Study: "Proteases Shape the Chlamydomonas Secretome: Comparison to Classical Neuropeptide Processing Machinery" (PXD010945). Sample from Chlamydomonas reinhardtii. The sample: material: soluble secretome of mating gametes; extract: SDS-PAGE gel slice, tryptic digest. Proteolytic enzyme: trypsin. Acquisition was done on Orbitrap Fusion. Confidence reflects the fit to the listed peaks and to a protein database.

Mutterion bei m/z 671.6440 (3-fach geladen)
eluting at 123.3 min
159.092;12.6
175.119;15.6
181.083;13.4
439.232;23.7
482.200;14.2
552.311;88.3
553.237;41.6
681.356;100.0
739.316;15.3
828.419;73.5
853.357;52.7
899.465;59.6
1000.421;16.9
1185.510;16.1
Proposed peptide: DQTHAWNFNAFELYTR
Assignment confidence: very strong, 99%
Molecular formula: C92H125N25O27 | Backbone bonds with an ion: 11 of 15 | From protein: Phosphodiesterase (CHLRE_13g603000v5, A0A2K3D180) | Position in protein: 110-125 | Neutral mass: 2011.910 Da | Stretches of unproven order: D1-H4, Y14-T15
Matched peaks:
- y1, 175.12
- y3, 439.23
- y4, 552.31
- y5, 681.36
- y6, 828.42
- y7, 899.47
- b4, 482.20
- b5, 553.24
- b6, 739.32
- b7, 853.36
- b8, 1000.42
- b10, 1185.51
- imm. W, 159.09